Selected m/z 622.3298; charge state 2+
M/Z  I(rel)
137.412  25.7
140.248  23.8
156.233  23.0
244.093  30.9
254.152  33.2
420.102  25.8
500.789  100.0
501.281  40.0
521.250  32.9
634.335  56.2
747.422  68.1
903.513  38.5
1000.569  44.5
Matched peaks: 500.789 y10(2+); 747.422 y7; 634.335 y6; 1000.569 y10; 903.513 y9; 254.152 internal-PGV; 521.250 y5; 244.093 b3
Proposed sequence: AGDPGVLIASSEK
Confidence: 0.90
PTMs: none
Formula: C53H90N14O20
Share of listed intensity explained: 75%
Bond coverage: 5 of 12
Neutral mass: 1242.645 Da

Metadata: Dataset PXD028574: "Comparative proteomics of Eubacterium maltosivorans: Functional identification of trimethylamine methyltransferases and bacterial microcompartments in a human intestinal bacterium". Derived from Eubacterium maltosivorans. Sample details: material: cells; medium: basal medium with 2.5 g/L peptone and 2.5 g/L yeast extract; treatment: carnitine; dose: 20 mM; time: late exponential phase. The protease here was trypsin. Spectra were acquired by HCD fragmentation; the instrument was Orbitrap Exploris 480.